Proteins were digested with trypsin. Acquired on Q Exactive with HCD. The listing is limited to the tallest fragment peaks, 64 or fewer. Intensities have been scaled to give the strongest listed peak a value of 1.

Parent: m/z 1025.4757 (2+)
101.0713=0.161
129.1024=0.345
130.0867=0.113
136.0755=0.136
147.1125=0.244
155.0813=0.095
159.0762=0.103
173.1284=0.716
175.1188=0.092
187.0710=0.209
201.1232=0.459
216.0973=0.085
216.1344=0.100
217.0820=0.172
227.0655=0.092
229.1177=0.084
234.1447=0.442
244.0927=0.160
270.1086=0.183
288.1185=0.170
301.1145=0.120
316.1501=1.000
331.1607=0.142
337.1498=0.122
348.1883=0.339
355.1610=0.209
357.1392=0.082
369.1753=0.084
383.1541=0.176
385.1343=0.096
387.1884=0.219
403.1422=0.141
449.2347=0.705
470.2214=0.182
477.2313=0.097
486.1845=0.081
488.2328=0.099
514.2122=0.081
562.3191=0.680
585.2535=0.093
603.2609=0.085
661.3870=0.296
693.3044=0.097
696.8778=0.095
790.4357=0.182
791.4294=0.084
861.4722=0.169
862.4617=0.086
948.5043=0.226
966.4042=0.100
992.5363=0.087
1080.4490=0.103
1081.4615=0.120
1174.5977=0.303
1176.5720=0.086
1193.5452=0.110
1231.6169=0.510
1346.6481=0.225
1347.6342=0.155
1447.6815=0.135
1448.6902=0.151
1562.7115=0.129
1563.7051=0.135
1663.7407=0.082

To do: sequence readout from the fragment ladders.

From precursor m/z 1025.4757 and charge 2+, the neutral mass comes to 2048.937 Da.

y ladder (C-terminus first), start = water + proton (19.018):
y1 147.1125: +128.0947 = K
y2 234.1447: +87.0322 = S
y3 348.1883: +114.0436 = N
y4 449.2347: +101.0464 = T
y5 562.3191: +113.0844 = L/I
y6 661.3870: +99.0679 = V
y7 790.4357: +129.0487 = E
y8 861.4722: +71.0365 = A
y9 948.5043: +87.0321 = S
y11 1174.5977: +226.0934 = maybe E + P; order not shown
y12 1231.6169: +57.0192 = G
y13 1346.6481: +115.0312 = D
y14 1447.6815: +101.0334 = T
y15 1562.7115: +115.0300 = D
y16 1663.7407: +101.0292 = T
End of the y ladder to MH+: 386.20 = residues left unassigned

b-ion series, N-terminus onward, starting at 1.007 (a proton):
b2 201.1232: +200.1159 = maybe L/I + S, or T + V; order not shown
b3 316.1501: +115.0269 = D
b4 387.1884: +71.0383 = A
b5 488.2328: +101.0444 = T
b6 603.2609: +115.0281 = D

What the steps support is [200.1159 Da]DATDTDG[226.0934 Da]SAEVLTNSK; they leave the rest open. L stands for leucine or isoleucine, which have the same mass.

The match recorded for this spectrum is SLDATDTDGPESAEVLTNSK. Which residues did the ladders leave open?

- SL: calculated 200.116, observed 200.1159
- PE: calculated 226.095, observed 226.0934
The peptide's calculated mass is 2048.939 Da.

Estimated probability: 99%
Peak annotations:
y1 147.1125
y2 234.1447
y3 348.1883
y4 449.2347
y5 562.3191
y6 661.3870
y7 790.4357
y8 861.4722
y9 948.5043
y11 1174.5977
y12 1231.6169
y13 1346.6481
y14 1447.6815
y15 1562.7115
y16 1663.7407
b2 201.1232
b3 316.1501
b4 387.1884
b5 488.2328
b6 603.2609
y1-H2O 129.1024
y1-NH3 130.0867
y2-H2O 216.1344
y3-NH3 331.1607
b4-H2O 369.1753
b5-H2O 470.2214
b6-H2O 585.2535
a2 173.1284
GP internal 155.0813
SA internal 159.0762
DA internal 187.0710
TN internal 216.0973
TD internal 217.0820
LD internal 229.1177
DGP internal 270.1086
DAT internal 288.1185
PESAE internal 514.2122
y14 iso1 1448.6902
y15 iso1 1563.7051